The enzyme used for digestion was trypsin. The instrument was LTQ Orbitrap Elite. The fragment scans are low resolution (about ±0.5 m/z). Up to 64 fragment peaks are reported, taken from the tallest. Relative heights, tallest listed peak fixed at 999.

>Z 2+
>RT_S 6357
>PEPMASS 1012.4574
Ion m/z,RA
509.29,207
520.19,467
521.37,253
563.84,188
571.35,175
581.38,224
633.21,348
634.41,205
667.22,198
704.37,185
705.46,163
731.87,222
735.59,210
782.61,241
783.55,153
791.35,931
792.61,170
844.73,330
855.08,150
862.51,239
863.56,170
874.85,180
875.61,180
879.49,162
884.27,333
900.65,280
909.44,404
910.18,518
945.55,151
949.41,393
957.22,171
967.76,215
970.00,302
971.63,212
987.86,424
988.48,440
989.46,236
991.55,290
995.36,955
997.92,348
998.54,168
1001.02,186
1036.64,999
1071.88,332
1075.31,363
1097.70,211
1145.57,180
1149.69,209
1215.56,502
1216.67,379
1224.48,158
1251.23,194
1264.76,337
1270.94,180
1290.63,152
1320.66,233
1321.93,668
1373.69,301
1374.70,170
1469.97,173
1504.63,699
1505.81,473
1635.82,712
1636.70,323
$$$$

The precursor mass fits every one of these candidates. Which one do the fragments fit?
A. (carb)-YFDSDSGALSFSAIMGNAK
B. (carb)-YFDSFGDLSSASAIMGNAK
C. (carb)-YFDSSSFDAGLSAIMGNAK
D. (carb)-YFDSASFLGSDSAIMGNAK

Candidate B.

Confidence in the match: high, 85%
Interpreted peaks:
- y11, 1036.64
- y8, 791.35
- b15, 1635.82
- b14, 1504.63
- b11-H2O, 1215.56
- b14 M+1, 1505.81
- y5, 520.19
- b8, 988.48
- y18++, 909.44
- y10, 949.41
- b11-H2O M+1, 1216.67
- b9, 1075.31
- y6, 633.21
- y13, 1264.76
- b15 M+1, 1636.70
- y9, 862.51
- b8 M+1, 989.46
- b12, 1320.66
- y12, 1149.69
- y7, 704.37
- y9 M+1, 863.56